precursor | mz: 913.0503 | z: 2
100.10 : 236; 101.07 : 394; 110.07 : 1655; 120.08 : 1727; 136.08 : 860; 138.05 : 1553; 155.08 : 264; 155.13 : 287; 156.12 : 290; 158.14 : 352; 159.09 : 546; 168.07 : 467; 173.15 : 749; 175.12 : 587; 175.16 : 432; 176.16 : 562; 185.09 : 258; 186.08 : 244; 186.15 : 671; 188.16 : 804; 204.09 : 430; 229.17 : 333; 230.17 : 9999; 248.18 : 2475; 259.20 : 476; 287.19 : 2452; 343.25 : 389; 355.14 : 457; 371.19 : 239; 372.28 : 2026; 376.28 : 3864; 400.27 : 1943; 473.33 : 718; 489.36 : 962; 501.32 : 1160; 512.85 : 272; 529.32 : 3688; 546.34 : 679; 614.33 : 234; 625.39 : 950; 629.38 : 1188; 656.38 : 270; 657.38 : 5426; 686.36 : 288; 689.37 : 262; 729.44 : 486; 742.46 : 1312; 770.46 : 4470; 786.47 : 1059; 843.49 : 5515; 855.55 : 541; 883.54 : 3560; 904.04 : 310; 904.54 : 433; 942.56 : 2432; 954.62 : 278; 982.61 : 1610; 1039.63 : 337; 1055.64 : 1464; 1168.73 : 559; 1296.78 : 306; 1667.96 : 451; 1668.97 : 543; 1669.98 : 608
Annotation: {"230.17": "intact tag", "843.49": "y6+", "657.38": "b4+", "770.46": "b5+", "376.28": "y1+", "529.32": "b3+", "883.54": "b6+", "287.19": "b1+", "942.56": "y7+", "372.28": "a2+", "400.27": "b2+", "110.07": "imm H", "982.61": "b7+", "1055.64": "y8+", "742.46": "a5+", "629.38": "a4+", "501.32": "a3+", "786.47": "y5+", "489.36": "y2+", "625.39": "y3-NH3+", "1168.73": "y9+", "855.55": "a6+", "729.44": "y4+", "259.20": "a1+", "355.14": "int(GGSH[Oxidation])", "904.54": "precursor-NH3++", "101.07": "imm Q", "1039.63": "b8+", "904.04": "precursor-H2O++", "1296.78": "y10+", "954.62": "a7+", "371.19": "int(LEQ)"}
Best match: [TMT6plex]-GLEQLLVGGSH[Oxidation]LK[TMT6plex]
Certainty: leaning
Measured neutral mass: 1824.086 Da

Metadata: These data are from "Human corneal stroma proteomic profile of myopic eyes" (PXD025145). The specimen is from Homo sapiens. Recorded for this sample: run type: fraction series; material: corneal stroma tissue (surgical lenticule); clinical group: myopia; tmt channels: low myopia (3 pools) and high myopia (3 pools); fraction: fraction 14. Enzymatic digestion was performed using trypsin. Recorded with HCD fragmentation (instrument: Q Exactive).